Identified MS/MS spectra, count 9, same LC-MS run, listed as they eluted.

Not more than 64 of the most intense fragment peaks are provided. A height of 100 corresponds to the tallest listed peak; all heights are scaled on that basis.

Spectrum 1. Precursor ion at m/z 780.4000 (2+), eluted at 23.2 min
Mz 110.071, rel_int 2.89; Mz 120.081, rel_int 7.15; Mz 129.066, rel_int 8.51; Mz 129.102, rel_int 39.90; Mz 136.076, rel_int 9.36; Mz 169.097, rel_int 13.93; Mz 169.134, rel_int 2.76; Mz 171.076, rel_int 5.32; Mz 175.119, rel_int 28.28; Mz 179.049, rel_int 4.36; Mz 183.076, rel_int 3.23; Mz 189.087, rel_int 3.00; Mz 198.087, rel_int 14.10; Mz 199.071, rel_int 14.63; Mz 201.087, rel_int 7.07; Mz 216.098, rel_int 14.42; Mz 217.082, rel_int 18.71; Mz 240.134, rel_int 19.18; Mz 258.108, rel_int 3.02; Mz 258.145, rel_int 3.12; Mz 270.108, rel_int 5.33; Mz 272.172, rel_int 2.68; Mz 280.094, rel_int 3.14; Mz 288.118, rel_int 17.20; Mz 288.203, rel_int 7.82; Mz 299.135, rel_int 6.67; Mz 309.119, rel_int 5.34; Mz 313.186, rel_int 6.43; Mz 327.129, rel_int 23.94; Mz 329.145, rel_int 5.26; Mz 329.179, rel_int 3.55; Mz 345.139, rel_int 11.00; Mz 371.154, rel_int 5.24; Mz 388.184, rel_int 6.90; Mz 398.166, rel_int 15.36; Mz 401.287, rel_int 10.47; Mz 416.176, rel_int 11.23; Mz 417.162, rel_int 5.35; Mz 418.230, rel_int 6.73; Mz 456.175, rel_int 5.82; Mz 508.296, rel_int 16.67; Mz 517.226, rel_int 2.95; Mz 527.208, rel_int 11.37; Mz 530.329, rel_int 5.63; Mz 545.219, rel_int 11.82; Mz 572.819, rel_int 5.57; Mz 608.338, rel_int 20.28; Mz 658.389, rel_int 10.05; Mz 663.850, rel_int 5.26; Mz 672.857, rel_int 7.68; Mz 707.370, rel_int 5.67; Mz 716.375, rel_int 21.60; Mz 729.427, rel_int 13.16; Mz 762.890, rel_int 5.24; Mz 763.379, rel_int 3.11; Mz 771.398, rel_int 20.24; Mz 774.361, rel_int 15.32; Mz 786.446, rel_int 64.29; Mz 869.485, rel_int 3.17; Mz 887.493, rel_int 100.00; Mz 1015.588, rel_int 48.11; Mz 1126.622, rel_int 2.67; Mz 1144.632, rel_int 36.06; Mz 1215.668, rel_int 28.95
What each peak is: 129.07 b2; 175.12 y1; 183.08 internal EA-H2O; 189.09 internal SE-CO; 198.09 b3-H2O; 199.07 internal SE-H2O; 201.09 internal EA; 216.10 b3; 217.08 internal SE; 240.13 internal EK-H2O; 258.11 internal QE; 258.15 internal EK; 270.11 internal ASE-H2O; 288.12 internal ASE; 288.20 y2; 327.13 b4-H2O; 329.15 internal AQE; 329.18 internal AEK; 345.14 b4; 388.18 a5; 398.17 b5-H2O; 401.29 y3; 416.18 b5; 417.16 internal SEAE; 508.30 y9++; 517.23 a6; 527.21 b6-H2O; 530.33 y4; 545.22 b6; 572.82 y10++; 608.34 y11++; 658.39 y5; 663.85 y12-H2O++; 672.86 y12++; 707.37 y13-H2O++; 716.38 y13++; 729.43 y6; 771.40 prec-H2O++; 774.36 b8; 786.45 y7; 869.49 y8-H2O; 887.49 y8; 1015.59 y9; 1126.62 y10-H2O; 1144.63 y10; 1215.67 y11
Top candidate: GASEAEKTGAQELLR [0.90]
Elemental formula: C64H110N20O25 | Monoisotopic mass: 1558.7951 Da | Explained intensity: 84% | Bonds covered: 13 of 14 | Precursor neutral mass: 1558.785 Da

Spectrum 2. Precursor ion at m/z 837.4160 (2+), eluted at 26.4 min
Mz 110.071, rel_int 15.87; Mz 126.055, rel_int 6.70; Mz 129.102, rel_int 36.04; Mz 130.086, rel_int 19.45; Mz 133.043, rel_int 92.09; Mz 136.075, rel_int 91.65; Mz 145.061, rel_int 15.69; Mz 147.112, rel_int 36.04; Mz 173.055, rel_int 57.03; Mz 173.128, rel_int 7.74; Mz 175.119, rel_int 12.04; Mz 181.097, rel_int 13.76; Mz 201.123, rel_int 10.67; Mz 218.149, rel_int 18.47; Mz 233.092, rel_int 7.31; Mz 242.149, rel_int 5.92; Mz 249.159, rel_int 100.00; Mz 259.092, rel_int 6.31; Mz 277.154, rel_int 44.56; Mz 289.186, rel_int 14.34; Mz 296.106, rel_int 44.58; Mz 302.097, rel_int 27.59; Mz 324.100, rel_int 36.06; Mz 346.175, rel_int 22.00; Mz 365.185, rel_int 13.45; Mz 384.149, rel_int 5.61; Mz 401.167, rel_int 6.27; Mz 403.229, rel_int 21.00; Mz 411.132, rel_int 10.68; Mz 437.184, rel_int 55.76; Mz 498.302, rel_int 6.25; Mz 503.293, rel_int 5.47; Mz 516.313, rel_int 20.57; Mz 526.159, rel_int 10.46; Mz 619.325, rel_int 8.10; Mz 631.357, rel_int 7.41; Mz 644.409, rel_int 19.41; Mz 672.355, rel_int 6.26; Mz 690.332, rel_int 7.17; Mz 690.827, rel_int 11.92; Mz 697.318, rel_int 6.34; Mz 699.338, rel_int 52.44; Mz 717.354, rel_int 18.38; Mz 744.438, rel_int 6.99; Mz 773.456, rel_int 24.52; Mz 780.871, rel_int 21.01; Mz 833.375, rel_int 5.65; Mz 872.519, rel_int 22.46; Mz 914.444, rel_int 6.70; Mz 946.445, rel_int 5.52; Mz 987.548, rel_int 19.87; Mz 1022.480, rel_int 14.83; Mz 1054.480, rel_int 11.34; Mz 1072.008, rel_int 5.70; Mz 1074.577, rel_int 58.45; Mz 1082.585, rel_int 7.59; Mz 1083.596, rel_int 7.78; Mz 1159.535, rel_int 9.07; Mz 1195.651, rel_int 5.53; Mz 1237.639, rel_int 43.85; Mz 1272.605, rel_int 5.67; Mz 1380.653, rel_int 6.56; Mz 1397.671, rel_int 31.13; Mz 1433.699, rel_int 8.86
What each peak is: 129.10 y1-H2O; 130.09 y1-NH3; 133.04 imm C(cam); 136.08 imm Y; 147.11 y1; 201.12 y2-NH3; 218.15 y2; 249.16 a2; 277.15 b2; 289.19 y3; 296.11 internal YC(cam)-CO; 324.10 internal YC(cam); 403.23 y4; 411.13 internal C(cam)YS; 437.18 b3; 516.31 y5; 526.16 internal C(cam)YSD; 619.33 y11++; 644.41 y6; 690.33 y12-H2O++; 690.83 y12-NH3++; 699.34 y12++; 773.46 y7; 780.87 y13++; 872.52 y8; 987.55 y9; 1074.58 y10; 1237.64 y11; 1380.65 y12-NH3; 1397.67 y12
Top candidate: LYC(cam)YSDVEKLNAAK [0.99]
Elemental formula: C74H116N18O24S | Monoisotopic mass: 1672.8131 Da | Explained intensity: 73% | Bonds covered: 13 of 13 | Precursor neutral mass: 1672.817 Da

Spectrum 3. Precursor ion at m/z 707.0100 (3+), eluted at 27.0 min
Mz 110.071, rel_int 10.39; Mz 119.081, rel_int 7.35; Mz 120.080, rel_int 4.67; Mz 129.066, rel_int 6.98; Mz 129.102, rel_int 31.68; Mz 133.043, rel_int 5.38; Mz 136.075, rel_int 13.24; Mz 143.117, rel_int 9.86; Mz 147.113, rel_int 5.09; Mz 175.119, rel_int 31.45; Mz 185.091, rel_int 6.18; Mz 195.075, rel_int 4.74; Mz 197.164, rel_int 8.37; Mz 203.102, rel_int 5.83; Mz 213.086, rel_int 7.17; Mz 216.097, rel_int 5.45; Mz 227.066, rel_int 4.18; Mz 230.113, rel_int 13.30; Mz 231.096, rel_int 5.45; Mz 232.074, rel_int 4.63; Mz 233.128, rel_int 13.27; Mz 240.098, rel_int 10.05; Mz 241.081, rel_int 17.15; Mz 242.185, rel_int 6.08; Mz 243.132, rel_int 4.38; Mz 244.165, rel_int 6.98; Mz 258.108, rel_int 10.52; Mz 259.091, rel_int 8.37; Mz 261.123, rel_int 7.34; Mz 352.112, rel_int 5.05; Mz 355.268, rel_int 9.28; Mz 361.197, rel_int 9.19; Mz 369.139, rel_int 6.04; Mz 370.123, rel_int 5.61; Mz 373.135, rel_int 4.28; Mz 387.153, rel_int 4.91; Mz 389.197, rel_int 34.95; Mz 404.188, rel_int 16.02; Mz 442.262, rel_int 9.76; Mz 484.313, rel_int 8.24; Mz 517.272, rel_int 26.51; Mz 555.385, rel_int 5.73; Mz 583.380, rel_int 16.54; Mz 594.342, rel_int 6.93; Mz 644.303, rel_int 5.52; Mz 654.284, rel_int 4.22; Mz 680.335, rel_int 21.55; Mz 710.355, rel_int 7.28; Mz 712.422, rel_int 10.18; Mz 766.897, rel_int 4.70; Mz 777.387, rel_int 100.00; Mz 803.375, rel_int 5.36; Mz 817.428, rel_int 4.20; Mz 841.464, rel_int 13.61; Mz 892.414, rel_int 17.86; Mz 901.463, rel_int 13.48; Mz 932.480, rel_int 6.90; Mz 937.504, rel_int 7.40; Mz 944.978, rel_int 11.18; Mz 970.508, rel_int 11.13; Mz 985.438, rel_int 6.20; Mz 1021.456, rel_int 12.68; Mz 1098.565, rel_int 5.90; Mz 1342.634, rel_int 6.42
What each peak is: 136.08 imm Y; 175.12 y1; 185.09 internal DP-CO; 213.09 internal DP; 230.11 internal EQ-CO; 231.10 internal EE-CO; 233.13 internal PY-CO; 240.10 internal EQ-H2O; 241.08 internal EE-H2O; 242.19 b2; 243.13 internal IE; 258.11 internal EQ; 259.09 internal EE; 261.12 internal PY; 355.27 b3; 369.14 internal EEQ-H2O; 373.14 internal QED; 387.15 internal EEQ; 389.20 y6++; 404.19 y3; 484.31 b4; 517.27 y4; 555.39 a5; 583.38 b5; 680.34 y5; 712.42 b6; 777.39 y6; 841.46 b7; 892.41 y7; 970.51 b8; 1021.46 y8; 1098.57 b9; 1342.63 b11
Top candidate: KIIEVEEEQEDPYLNDR [0.99]
Elemental formula: C91H143N23O35 | Monoisotopic mass: 2118.0117 Da | Explained intensity: 67% | Bonds covered: 14 of 16 | Precursor neutral mass: 2118.008 Da

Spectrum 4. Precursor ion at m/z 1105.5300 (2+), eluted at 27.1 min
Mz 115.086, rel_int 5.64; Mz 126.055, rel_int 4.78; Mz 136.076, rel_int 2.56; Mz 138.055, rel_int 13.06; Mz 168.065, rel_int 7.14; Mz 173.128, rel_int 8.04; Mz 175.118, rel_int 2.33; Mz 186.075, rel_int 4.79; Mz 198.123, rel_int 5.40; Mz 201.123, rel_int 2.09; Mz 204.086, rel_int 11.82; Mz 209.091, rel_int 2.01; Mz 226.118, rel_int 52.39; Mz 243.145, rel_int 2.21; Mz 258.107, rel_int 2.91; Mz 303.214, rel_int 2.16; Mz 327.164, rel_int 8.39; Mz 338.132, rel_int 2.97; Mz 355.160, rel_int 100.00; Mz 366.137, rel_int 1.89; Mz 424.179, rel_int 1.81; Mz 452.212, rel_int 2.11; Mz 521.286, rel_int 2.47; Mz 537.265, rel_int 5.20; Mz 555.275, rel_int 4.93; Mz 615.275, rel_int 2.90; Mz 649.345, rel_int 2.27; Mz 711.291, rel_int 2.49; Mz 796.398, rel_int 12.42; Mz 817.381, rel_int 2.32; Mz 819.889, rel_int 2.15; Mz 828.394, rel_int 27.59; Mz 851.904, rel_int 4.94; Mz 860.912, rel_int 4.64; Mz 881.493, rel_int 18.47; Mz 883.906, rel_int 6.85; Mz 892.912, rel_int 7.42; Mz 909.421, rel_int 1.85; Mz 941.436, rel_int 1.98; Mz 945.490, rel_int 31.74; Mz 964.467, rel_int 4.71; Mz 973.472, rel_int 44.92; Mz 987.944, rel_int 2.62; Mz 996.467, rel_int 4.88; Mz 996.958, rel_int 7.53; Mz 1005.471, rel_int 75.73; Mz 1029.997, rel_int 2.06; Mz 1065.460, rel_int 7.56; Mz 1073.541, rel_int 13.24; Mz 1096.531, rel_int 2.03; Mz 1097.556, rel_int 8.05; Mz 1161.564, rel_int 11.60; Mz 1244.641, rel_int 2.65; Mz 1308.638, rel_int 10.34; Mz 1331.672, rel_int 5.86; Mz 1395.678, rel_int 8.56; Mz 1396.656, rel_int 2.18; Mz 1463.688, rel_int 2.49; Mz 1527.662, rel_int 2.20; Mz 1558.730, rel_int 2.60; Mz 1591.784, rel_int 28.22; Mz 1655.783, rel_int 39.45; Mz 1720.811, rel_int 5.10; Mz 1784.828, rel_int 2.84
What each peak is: 136.08 imm Y; 173.13 a2; 201.12 b2; 303.21 y2; 355.16 internal PQE; 452.21 internal PQEP; 521.29 y4; 537.27 b5-H2O; 555.28 b5; 615.28 internal PQEPY; 649.35 y5; 796.40 y14-CH4SO++; 819.89 y14-NH3++; 828.39 y14++; 860.91 y15-CH4SO++; 881.49 y8-CH4SO; 883.91 y15-H2O++; 892.91 y15++; 945.49 y8; 973.47 y17-CH4SO++; 996.47 y17-H2O++; 996.96 y17-NH3++; 1005.47 y17++; 1096.53 prec-H2O++; 1161.56 y10; 1244.64 y11-CH4SO; 1308.64 y11; 1331.67 y12-CH4SO; 1395.68 y12; 1558.73 y13; 1591.78 y14-CH4SO; 1655.78 y14; 1784.83 y15
Top candidate: SLPQEPYSFSEPAQQAM(ox)RK [0.99]
Elemental formula: C96H148N26O32S | Monoisotopic mass: 2209.0474 Da | Explained intensity: 72% | Bonds covered: 11 of 18 | Precursor neutral mass: 2209.045 Da

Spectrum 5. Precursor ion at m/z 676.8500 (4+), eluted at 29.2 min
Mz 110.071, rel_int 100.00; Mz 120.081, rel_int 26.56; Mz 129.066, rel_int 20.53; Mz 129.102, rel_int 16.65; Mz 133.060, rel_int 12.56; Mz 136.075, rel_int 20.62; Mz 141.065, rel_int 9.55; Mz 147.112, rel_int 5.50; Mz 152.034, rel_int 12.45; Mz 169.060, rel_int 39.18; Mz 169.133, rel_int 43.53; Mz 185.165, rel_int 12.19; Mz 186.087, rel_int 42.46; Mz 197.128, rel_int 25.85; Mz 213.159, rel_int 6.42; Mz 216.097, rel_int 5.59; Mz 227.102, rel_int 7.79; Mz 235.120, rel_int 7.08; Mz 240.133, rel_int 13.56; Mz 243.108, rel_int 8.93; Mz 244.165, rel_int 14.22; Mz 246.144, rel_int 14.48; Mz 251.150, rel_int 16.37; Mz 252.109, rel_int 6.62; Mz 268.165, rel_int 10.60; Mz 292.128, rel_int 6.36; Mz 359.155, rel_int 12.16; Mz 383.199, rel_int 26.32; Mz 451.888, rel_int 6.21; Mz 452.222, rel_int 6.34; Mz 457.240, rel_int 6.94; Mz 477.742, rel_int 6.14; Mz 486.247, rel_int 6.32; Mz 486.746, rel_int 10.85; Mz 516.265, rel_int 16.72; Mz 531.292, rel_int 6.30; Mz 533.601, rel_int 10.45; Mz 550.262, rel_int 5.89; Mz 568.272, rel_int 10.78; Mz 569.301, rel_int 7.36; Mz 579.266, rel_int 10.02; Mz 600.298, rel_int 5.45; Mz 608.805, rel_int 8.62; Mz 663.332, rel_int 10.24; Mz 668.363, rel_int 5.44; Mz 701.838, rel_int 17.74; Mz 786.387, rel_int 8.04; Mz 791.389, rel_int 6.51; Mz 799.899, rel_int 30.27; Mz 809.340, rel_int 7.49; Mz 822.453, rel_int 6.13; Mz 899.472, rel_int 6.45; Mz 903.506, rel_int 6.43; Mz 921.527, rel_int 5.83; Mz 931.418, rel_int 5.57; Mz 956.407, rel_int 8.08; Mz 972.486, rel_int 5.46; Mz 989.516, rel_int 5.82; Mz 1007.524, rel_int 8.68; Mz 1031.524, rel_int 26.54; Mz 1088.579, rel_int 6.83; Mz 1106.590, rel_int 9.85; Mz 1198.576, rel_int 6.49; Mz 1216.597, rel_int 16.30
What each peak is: 110.07 imm H; 133.06 y1; 169.06 b2-NH3; 169.13 internal VP-CO; 185.17 internal VL-CO; 186.09 b2; 197.13 internal VP; 213.16 internal VL; 235.12 internal PH; 243.11 b3; 246.14 y2; 251.15 internal LH; 252.11 internal HN; 268.17 internal PVA; 383.20 y3; 452.22 internal LHNS; 516.27 y9++; 533.60 y15+++; 550.26 internal PHEVS; 568.27 internal PVADGQ; 569.30 y5; 600.30 y11-NH3++; 608.81 y11++; 701.84 y13++; 791.39 y15-NH3++; 799.90 y15++; 989.52 b10-H2O; 1007.52 b10; 1031.52 y9; 1088.58 b11-H2O; 1106.59 b11; 1216.60 y11
Top candidate: GQGTVLLHNSVPVADGQPHEVSVHIN [0.90]
Elemental formula: C117H186N36O38 | Monoisotopic mass: 2703.3729 Da | Explained intensity: 65% | Bonds covered: 11 of 25 | Precursor neutral mass: 2703.371 Da

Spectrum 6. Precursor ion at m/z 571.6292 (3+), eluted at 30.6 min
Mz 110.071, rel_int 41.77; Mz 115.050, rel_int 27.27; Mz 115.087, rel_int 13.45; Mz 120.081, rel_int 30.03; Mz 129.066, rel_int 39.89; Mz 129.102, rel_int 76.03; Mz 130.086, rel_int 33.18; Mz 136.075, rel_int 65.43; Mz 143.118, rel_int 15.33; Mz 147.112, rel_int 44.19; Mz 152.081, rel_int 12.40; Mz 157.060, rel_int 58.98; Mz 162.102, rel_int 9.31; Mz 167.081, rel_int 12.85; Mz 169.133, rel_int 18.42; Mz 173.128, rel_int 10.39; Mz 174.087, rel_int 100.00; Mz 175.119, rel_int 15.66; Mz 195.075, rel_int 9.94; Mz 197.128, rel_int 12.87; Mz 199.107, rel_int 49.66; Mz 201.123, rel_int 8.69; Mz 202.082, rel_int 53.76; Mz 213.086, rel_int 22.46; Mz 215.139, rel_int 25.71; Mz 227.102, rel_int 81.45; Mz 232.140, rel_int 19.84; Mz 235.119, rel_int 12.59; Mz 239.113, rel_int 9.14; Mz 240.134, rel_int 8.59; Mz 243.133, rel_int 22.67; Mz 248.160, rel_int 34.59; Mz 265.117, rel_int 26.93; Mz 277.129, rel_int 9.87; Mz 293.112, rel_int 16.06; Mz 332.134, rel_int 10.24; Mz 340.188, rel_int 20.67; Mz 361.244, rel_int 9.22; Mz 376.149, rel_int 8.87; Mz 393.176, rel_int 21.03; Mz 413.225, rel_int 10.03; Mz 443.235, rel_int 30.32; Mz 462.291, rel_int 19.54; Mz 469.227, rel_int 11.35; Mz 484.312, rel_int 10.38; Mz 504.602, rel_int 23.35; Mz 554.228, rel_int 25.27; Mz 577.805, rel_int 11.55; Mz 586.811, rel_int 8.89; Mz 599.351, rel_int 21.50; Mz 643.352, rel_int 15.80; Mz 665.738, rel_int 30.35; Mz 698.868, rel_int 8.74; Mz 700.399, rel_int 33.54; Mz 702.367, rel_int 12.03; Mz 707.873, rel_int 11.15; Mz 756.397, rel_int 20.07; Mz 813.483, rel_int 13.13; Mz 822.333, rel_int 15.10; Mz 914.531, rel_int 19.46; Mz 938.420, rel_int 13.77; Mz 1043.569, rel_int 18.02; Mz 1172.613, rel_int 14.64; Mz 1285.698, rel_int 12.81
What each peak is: 110.07 imm H; 129.10 y1-H2O; 130.09 y1-NH3; 147.11 y1; 174.09 a2; 202.08 b2; 248.16 y2; 340.19 internal PEL; 361.24 y3; 462.29 y4; 469.23 internal PELE; 504.60 y13+++; 577.81 y10-H2O++; 586.81 y10++; 599.35 y5; 643.35 y11++; 698.87 y12-H2O++; 700.40 y6; 707.87 y12++; 756.40 y13++; 813.48 y7; 914.53 y8; 1043.57 y9; 1172.61 y10; 1285.70 y11
Top candidate: NSPELEETLTHTITK [0.99]
Elemental formula: C73H121N19O28 | Monoisotopic mass: 1711.8628 Da | Explained intensity: 44% | Bonds covered: 13 of 14 | Precursor neutral mass: 1711.866 Da

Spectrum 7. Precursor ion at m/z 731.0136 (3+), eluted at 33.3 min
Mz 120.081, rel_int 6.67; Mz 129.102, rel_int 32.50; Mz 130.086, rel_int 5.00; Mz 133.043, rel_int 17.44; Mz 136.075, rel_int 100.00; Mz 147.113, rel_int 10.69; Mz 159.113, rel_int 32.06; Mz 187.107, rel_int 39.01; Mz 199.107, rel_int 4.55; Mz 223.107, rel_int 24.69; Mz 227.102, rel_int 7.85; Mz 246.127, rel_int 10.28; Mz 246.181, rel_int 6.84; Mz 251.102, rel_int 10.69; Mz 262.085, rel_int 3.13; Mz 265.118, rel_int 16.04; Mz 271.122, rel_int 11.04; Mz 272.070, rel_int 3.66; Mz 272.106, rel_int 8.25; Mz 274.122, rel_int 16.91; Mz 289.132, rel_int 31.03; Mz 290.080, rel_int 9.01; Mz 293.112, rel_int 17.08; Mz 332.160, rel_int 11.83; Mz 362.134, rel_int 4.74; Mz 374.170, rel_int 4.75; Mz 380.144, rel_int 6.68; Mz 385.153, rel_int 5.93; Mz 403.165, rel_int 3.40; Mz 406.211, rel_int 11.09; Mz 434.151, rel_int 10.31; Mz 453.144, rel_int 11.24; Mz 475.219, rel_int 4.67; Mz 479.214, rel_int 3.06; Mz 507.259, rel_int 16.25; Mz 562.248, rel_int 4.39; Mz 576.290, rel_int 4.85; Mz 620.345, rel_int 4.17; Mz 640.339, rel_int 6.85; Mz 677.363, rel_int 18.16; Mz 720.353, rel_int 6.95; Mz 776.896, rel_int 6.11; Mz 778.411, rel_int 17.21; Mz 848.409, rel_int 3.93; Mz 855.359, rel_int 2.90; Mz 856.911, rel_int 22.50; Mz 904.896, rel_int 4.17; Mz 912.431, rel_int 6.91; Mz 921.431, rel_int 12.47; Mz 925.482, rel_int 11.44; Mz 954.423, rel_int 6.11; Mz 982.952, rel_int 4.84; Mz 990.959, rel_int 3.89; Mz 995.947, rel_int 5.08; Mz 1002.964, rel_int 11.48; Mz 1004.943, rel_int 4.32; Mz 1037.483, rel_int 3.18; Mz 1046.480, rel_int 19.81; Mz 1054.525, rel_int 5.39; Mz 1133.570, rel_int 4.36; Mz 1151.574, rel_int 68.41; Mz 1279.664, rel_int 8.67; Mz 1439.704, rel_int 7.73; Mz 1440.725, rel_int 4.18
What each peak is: 120.08 imm F; 129.10 y1-H2O; 130.09 y1-NH3; 133.04 imm C(cam); 136.08 imm Y; 147.11 y1; 159.11 a2; 187.11 b2; 199.11 internal PE-CO; 223.11 internal SY-CO; 227.10 internal PE; 246.13 internal C(cam)L-CO; 246.18 y2; 251.10 internal SY; 262.09 internal TC(cam); 265.12 internal YE-CO; 272.07 internal EC(cam)-H2O; 274.12 internal C(cam)L; 289.13 internal C(cam)K; 290.08 internal EC(cam); 293.11 internal YE; 332.16 b3-H2O; 362.13 internal SYE-H2O; 374.17 internal PEF; 380.14 internal SYE; 385.15 internal EC(cam)L-H2O; 403.17 internal EC(cam)L; 406.21 y3; 434.15 internal C(cam)LC(cam); 453.14 internal YEC(cam); 475.22 internal PEFT; 479.21 b4; 507.26 y4; 562.25 internal C(cam)LC(cam)K; 576.29 y10++; 620.35 y5; 640.34 y11++; 677.36 y6; 720.35 y12++; 776.90 y13++; 778.41 y7; 856.91 y14++; 912.43 y15-H2O++; 921.43 y15++; 925.48 y8; 1002.96 y16++; 1046.48 y17++; 1054.53 y9; 1133.57 y10-H2O; 1151.57 y10; 1279.66 y11; 1439.70 y12
Top candidate: VSYEC(cam)LC(cam)KPEFTGLTC(cam)VK [0.99]
Elemental formula: C95H151N23O30S3 | Monoisotopic mass: 2190.0159 Da | Explained intensity: 92% | Bonds covered: 17 of 17 | Precursor neutral mass: 2190.019 Da

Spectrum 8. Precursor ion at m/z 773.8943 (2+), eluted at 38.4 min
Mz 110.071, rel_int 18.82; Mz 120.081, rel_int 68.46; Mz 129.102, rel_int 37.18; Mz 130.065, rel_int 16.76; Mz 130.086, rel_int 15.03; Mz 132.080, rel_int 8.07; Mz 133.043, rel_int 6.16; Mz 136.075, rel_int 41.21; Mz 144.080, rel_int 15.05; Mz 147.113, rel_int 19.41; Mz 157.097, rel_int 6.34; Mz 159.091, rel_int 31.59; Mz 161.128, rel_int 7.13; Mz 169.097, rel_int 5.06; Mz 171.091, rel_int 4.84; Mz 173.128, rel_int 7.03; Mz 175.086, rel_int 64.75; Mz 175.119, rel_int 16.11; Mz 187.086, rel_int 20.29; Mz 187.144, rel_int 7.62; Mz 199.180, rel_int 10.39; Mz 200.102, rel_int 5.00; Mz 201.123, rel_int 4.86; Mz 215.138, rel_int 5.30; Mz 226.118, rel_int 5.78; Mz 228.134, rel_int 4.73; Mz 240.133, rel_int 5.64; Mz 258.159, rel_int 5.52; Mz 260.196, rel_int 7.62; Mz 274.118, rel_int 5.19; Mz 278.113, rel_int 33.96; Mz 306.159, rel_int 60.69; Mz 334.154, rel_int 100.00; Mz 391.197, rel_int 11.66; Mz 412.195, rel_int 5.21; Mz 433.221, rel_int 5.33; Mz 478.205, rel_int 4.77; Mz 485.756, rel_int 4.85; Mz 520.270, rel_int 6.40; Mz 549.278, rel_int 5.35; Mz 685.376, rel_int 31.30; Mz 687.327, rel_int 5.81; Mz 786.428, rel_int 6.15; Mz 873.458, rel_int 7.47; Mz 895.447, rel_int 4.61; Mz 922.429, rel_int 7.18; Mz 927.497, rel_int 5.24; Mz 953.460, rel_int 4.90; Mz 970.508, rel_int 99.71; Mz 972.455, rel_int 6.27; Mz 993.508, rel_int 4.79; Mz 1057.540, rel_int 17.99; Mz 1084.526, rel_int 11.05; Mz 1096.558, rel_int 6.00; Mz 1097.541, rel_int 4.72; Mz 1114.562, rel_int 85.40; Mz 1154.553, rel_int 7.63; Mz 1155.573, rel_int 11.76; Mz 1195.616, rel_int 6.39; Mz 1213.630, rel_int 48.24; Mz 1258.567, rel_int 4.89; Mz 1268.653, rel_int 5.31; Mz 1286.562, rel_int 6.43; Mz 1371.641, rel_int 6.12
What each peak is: 120.08 imm F; 129.10 internal VG-CO; 157.10 internal VG; 159.09 imm W; 169.10 internal PA; 175.12 y1; 226.12 internal PAG; 306.16 a2; 334.15 b2; 412.20 internal PAGW; 433.22 b3; 485.76 y9++; 520.27 y10-H2O++; 685.38 y6; 786.43 y7; 873.46 y8; 970.51 y9; 1057.54 y10; 1096.56 y11-H2O; 1097.54 y11-NH3; 1114.56 y11; 1195.62 y12-H2O; 1213.63 y12
Top candidate: FWVGSPSTPAGWVR [0.99]
Elemental formula: C74H103N19O18 | Monoisotopic mass: 1545.7728 Da | Explained intensity: 59% | Bonds covered: 8 of 13 | Precursor neutral mass: 1545.774 Da

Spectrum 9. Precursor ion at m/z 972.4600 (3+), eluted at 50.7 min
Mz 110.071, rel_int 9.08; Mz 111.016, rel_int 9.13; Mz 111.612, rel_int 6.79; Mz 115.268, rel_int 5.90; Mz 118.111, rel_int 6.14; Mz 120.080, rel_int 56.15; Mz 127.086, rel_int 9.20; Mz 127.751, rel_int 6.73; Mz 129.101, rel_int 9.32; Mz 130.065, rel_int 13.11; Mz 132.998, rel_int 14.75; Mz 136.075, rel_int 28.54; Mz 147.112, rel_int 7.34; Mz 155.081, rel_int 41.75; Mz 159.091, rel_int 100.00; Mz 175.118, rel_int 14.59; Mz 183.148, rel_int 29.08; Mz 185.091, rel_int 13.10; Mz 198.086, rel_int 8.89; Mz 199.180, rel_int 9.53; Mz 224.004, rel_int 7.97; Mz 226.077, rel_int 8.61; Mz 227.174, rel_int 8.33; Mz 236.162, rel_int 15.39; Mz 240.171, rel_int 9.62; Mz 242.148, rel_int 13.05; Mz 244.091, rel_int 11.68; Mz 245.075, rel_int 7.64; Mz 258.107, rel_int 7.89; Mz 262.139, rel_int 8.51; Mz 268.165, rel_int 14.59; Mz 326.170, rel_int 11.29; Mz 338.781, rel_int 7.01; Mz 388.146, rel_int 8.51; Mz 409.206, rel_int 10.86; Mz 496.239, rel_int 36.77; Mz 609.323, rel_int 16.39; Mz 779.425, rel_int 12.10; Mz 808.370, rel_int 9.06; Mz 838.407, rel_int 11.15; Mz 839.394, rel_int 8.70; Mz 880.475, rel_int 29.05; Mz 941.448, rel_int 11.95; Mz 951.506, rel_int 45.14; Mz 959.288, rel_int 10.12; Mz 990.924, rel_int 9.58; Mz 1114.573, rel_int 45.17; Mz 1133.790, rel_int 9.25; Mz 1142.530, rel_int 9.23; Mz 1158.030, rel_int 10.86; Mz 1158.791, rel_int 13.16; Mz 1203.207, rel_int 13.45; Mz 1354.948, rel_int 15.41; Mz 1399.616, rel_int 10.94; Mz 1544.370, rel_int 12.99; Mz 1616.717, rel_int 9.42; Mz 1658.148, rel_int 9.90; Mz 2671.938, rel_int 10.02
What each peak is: 110.07 imm H; 120.08 imm F; 129.10 y1-H2O; 136.08 imm Y; 147.11 y1; 159.09 imm W; 199.18 internal IL-CO; 227.17 internal IL; 244.09 b3; 245.08 internal ED; 262.14 y2; 388.15 b5; 409.21 y3; 496.24 y4; 609.32 y5; 779.43 y7; 880.48 y8; 951.51 y9; 1114.57 y10; 1399.62 b14
Top candidate: GDAGSAFAVHDLEEDTWYATGILSFDK [0.90]
Elemental formula: C131H187N31O45 | Monoisotopic mass: 2914.3297 Da | Explained intensity: 51% | Bonds covered: 12 of 26 | Precursor neutral mass: 2914.358 Da

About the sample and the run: Sample origin: Homo sapiens. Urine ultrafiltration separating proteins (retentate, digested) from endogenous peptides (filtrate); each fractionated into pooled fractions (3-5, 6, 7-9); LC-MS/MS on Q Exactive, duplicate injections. Sample conditions: material: urine; clinical group: healthy; extract: protein fraction (ultrafiltration retentate, digested); fraction: fraction 6; method: LC-MS/MS, Q Exactive. Tandem mass spectra were obtained by HCD.